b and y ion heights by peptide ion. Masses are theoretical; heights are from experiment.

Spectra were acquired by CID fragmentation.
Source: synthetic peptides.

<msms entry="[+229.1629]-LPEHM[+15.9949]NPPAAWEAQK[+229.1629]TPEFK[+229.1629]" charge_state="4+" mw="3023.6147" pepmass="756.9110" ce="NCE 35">
<x>343.254 353.708 375.223 376.276 427.226 484.247 523.344 532.773 569.350 604.376 616.818 652.387 654.368 668.405 686.719 703.924 706.409 724.733 725.719 745.377 749.440 759.401 768.445 773.745 809.898 819.431 834.767 845.416 850.487 853.444 861.485 894.797 897.004 932.522 967.487 981.048 1029.575 1086.596 1088.075 1138.599 1160.114</x>
<ab>30 120 10 10 130 280 40 150 100 40 40 50 10 40 999 140 100 40 70 20 80 30 100 50 30 40 10 20 40 30 190 30 80 30 170 220 320 240 60 10 20</ab>
<label>"b1" "b4²⁺" "y4²⁺" "y1" "b5²⁺" "b6²⁺" "y2" "b7²⁺" "b3" "y6²⁺" "b9²⁺" "y3" "y13³⁺" "y7²⁺" "y14³⁺" "y8²⁺" "b4" "y15³⁺" "b15³⁺" "b11²⁺" "y4" "b16³⁺" "y9²⁺" "y16³⁺" "b12²⁺" "y17³⁺" "b18³⁺" "b13²⁺" "y5" "b5" "y10²⁺" "y19³⁺" "y11²⁺" "y12²⁺" "b6" "y13²⁺" "y14²⁺" "y15²⁺" "b15²⁺" "b16²⁺" "y16²⁺"</label>
</msms>

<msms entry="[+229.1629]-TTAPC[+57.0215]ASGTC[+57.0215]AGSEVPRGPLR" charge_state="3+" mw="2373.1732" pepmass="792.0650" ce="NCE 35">
<x>288.203 299.693 331.218 348.219 385.256 397.753 432.266 442.277 462.275 503.303 505.791 534.301 569.820 598.378 600.355 649.835 695.431 700.359 728.870 760.386 772.386 794.500 807.904 831.423 887.920 918.455 923.542 936.446 966.959 971.965 975.477 995.470 1010.574 1022.489 1043.996 1067.596 1076.524 1100.538 1138.633 1236.555 1307.592 1364.614 1451.646 1580.688 1679.757</x>
<ab>12 24 131 143 36 535 274 274 36 654 71 83 83 36 59 119 155 95 166 476 309 36 107 250 107 202 24 606 357 511 131 71 24 809 48 48 131 999 36 48 71 12 12 119 48</ab>
<label>"y2" "y5²⁺" "b1" "y6²⁺" "y3" "y7²⁺" "b2" "y4" "y8²⁺" "b3" "y9²⁺" "y10²⁺" "y11²⁺" "y5" "b4" "y12²⁺" "y6" "y13²⁺" "y14²⁺" "b5" "y15²⁺" "y7" "y16²⁺" "b6" "y17²⁺" "b7" "y8" "y18²⁺" "b17²⁺" "y19²⁺" "b8" "b18²⁺" "y9" "y20²⁺" "b19²⁺" "y10" "b9" "b20²⁺" "y11" "b10" "b11" "b12" "b13" "b14" "b15"</label>
</msms>

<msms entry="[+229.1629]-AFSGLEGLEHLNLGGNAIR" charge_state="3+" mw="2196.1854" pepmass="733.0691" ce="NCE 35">
<x>288.203 301.207 359.240 448.276 473.283 530.305 532.802 535.308 587.326 592.329 597.323 635.835 653.865 682.376 692.377 700.410 705.413 746.897 749.399 803.439 805.941 814.453 831.950 834.456 862.962 875.466 891.477 919.984 927.537 949.000 955.502 1004.561 1012.044 1064.596 1133.604 1193.639 1270.663 1306.723 1363.744</x>
<ab>30 40 30 60 70 100 340 40 500 120 90 709 40 330 549 370 220 40 300 20 250 999 20 390 50 50 340 70 619 30 180 200 120 220 579 80 20 30 20</ab>
<label>"y2" "b1" "y3" "b2" "y4" "y5" "y10²⁺" "b3" "y6" "b4" "y11²⁺" "b10²⁺" "y12²⁺" "y13²⁺" "b11²⁺" "y7" "b5" "y14²⁺" "b12²⁺" "y15²⁺" "b13²⁺" "y8" "y16²⁺" "b6" "b15²⁺" "y17²⁺" "b7" "b16²⁺" "y9" "y18²⁺" "b17²⁺" "b8" "b18²⁺" "y10" "b9" "y11" "b10" "y12" "y13"</label>
</msms>

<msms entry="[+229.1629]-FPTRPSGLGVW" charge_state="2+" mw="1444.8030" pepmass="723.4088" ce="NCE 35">
<x>304.166 377.239 458.266 486.777 531.293 535.293 543.319 571.830 575.339 621.364 715.377 731.440 871.478 915.525 972.526 1069.579 1085.630 1142.652 1241.720</x>
<ab>10 350 30 40 20 20 40 220 20 509 90 40 20 20 30 999 30 50 70</ab>
<label>"y2" "b1" "b6²⁺" "b7²⁺" "y5" "y10²⁺" "b8²⁺" "b9²⁺" "b3" "b10²⁺" "y7" "b4" "y8" "b6" "y9" "y10" "b8" "b9" "b10"</label>
</msms>

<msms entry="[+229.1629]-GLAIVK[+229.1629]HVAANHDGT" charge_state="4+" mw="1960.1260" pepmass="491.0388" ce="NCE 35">
<x>393.266 400.276 426.897 429.173 449.967 459.919 461.212 471.313 473.646 511.661 520.865 521.293 543.216 557.347 584.397 589.395 595.689 614.253 614.697 638.929 639.841 674.447 683.465 685.290 709.966 766.987 784.358 921.417</x>
<ab>799 10 679 90 120 20 999 240 50 240 450 390 40 310 110 430 170 70 60 30 40 10 20 300 20 80 50 10</ab>
<label>"b7³⁺" "b2" "y10³⁺" "y4" "b9³⁺" "y11³⁺" "y9²⁺" "b3" "b10³⁺" "b11³⁺" "b6²⁺" "y13³⁺" "y5" "b12³⁺" "b4" "b7²⁺" "b13³⁺" "y6" "b14³⁺" "b8²⁺" "y10²⁺" "b9²⁺" "b5" "y7" "b10²⁺" "b11²⁺" "y8" "y9"</label>
</msms>

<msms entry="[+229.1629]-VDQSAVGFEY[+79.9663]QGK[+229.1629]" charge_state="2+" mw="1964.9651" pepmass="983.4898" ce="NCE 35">
<x>329.239 376.276 433.297 444.266 561.356 572.324 659.356 730.393 804.385 829.462 886.483 933.428 1033.552 1080.496 1137.518 1162.594 1236.586 1307.623 1394.656 1405.624 1522.714 1533.682 1590.704 1637.741</x>
<ab>80 70 120 709 80 200 210 450 240 809 220 90 140 160 999 220 320 210 180 60 20 50 50 130</ab>
<label>"b1" "y1" "y2" "b2" "y3" "b3" "b4" "b5" "y4" "b6" "b7" "y5" "b8" "y6" "y7" "b9" "y8" "y9" "y10" "b10" "y11" "b11" "b12" "y12"</label>
</msms>

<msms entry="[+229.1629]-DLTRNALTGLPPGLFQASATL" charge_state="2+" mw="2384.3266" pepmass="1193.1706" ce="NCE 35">
<x>642.877 691.404 715.430 768.441 824.983 829.473 898.517 900.510 907.488 962.546 998.065 1004.541 1013.594 1041.581 1077.099 1101.594 1114.642 1127.623 1171.663 1271.699 1284.747 1372.747 1381.800 1535.874 1648.958 1796.027</x>
<ab>10 10 10 20 30 20 20 30 20 110 110 40 70 100 90 879 50 120 60 10 999 10 50 10 40 20</ab>
<label>"b10²⁺" "b11²⁺" "b4" "b13²⁺" "b14²⁺" "b5" "b15²⁺" "b6" "y9" "b16²⁺" "b17²⁺" "y10" "b7" "b18²⁺" "b19²⁺" "y11" "b8" "b20²⁺" "b9" "y13" "b10" "y14" "b11" "b13" "b14" "b15"</label>
</msms>

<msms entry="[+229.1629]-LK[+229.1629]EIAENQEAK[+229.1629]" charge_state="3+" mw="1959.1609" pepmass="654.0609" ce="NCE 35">
<x>343.254 350.760 376.276 415.281 447.313 471.823 474.253 507.342 571.863 576.355 628.884 630.835 692.914 700.512 704.414 757.435 792.953 809.464 818.457 829.555 942.639 947.500 1013.676 1018.537 1131.621 1142.719 1256.761 1260.663 1384.820</x>
<ab>119 60 403 939 850 760 30 671 805 731 895 30 999 15 268 686 418 104 462 60 89 179 89 253 89 104 60 15 15</ab>
<label>"b1" "b2²⁺" "y1" "b3²⁺" "y2" "b4²⁺" "y6²⁺" "b5²⁺" "b6²⁺" "y3" "b7²⁺" "y9²⁺" "b8²⁺" "b2" "y4" "b9²⁺" "b10²⁺" "y10²⁺" "y5" "b3" "b4" "y6" "b5" "y7" "y8" "b6" "b7" "y9" "b8"</label>
</msms>

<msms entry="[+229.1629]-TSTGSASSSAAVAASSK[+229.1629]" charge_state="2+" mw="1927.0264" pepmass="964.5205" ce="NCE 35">
<x>331.218 376.276 418.250 463.308 519.298 550.340 576.319 621.377 633.349 663.351 692.414 734.388 791.482 821.420 862.520 908.452 933.557 995.484 1020.589 1066.521 1107.621 1137.558 1194.653 1236.627 1265.690 1307.664 1352.722 1378.701 1409.743 1465.733 1510.791 1552.765 1597.823</x>
<ab>100 190 110 240 130 500 130 529 20 280 999 330 420 270 410 180 340 200 270 300 310 599 450 749 220 460 140 330 260 170 150 70 270</ab>
<label>"b1" "y1" "b2" "y2" "b3" "y3" "b4" "y4" "y12²⁺" "b5" "y5" "b6" "y6" "b7" "y7" "b8" "y8" "b9" "y9" "b10" "y10" "b11" "y11" "b12" "y12" "b13" "y13" "b14" "y14" "b15" "y15" "b16" "y16"</label>
</msms>

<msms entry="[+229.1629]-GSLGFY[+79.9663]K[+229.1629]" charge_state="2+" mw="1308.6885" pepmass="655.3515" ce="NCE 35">
<x>287.192 374.224 376.276 412.201 468.743 487.308 512.259 544.329 619.305 691.398 766.374 823.395 934.427 936.479 1023.511</x>
<ab>150 310 240 20 120 579 10 180 160 110 170 999 180 280 110</ab>
<label>"b1" "b2" "y1" "y4²⁺" "y5²⁺" "b3" "y6²⁺" "b4" "y2" "b5" "y3" "y4" "b6" "y5" "y6"</label>
</msms>

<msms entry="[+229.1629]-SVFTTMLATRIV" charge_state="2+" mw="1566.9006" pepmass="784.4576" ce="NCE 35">
<x>317.202 387.271 416.271 488.319 559.356 563.339 576.826 626.360 664.387 669.376 672.440 725.918 765.434 803.481 896.475 904.528 1005.576 1009.559 1080.596 1152.645 1181.644 1251.713</x>
<ab>120 10 130 40 80 100 10 30 100 999 90 599 150 70 260 120 190 230 130 300 50 170</ab>
<label>"b1" "y3" "b2" "y4" "y5" "b3" "y10²⁺" "y11²⁺" "b4" "b10²⁺" "y6" "b11²⁺" "b5" "y7" "b6" "y8" "y9" "b7" "b8" "y10" "b9" "y11"</label>
</msms>

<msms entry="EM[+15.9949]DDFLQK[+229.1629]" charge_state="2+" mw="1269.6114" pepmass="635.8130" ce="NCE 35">
<x>277.085 376.276 392.112 497.774 504.334 507.139 571.292 617.418 654.208 764.487 767.292 879.514 895.350 994.541</x>
<ab>20 969 10 20 999 30 30 729 60 150 160 40 160 100</ab>
<label>"b2" "y1" "b3" "y6²⁺" "y2" "b4" "y7²⁺" "y3" "b5" "y4" "b6" "y5" "b7" "y6"</label>
</msms>

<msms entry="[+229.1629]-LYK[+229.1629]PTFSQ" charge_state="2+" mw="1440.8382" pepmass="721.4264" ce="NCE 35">
<x>234.108 343.254 381.177 480.818 482.225 506.318 531.342 579.277 604.876 648.392 863.576 936.535 1061.676 1099.599 1208.744 1295.776</x>
<ab>10 210 30 30 10 140 290 250 659 999 430 180 30 330 30 40</ab>
<label>"y2" "b1" "y3" "b4²⁺" "y4" "b2" "b5²⁺" "y5" "b6²⁺" "b7²⁺" "b3" "y6" "b5" "y7" "b6" "b7"</label>
</msms>

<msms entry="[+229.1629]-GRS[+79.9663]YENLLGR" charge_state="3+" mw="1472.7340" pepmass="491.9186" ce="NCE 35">
<x>173.116 175.119 222.150 229.658 232.140 287.192 305.649 345.224 351.201 387.181 432.732 443.293 451.702 458.309 508.724 516.232 565.266 572.352 594.282 610.291 621.808 650.318 701.394 864.457</x>
<ab>10 70 160 100 140 30 999 260 20 20 40 280 649 559 480 110 260 779 20 450 200 220 260 370</ab>
<label>"y3²⁺" "y1" "b2²⁺" "y4²⁺" "y2" "b1" "b3²⁺" "y3" "y6²⁺" "b4²⁺" "y7²⁺" "b2" "b5²⁺" "y4" "b6²⁺" "y8²⁺" "b7²⁺" "y5" "y9²⁺" "b3" "b8²⁺" "b9²⁺" "y6" "y7"</label>
</msms>